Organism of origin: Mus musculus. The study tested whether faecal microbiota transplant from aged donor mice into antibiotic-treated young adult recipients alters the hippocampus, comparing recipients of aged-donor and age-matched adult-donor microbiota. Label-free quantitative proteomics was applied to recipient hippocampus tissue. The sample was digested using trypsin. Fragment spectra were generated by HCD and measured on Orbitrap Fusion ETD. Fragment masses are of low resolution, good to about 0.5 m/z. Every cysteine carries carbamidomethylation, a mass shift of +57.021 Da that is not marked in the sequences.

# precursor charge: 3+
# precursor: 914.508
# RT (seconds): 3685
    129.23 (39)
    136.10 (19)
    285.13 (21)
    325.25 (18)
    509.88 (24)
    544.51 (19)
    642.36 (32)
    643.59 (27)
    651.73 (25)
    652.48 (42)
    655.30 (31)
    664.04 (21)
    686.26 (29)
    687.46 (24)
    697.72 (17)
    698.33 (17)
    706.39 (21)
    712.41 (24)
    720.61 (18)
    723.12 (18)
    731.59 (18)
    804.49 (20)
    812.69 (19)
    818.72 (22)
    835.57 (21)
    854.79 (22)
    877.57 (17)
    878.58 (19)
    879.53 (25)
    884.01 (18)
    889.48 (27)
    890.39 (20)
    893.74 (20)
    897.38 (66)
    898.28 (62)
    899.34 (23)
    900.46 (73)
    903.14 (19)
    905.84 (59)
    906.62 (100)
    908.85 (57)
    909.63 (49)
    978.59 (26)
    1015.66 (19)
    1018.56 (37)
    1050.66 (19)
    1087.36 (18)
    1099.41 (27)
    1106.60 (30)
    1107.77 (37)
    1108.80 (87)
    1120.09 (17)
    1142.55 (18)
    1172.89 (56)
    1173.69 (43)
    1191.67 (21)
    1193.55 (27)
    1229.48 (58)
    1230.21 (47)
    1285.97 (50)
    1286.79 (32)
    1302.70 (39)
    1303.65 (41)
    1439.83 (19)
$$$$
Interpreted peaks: none
Interpretation: no reliable match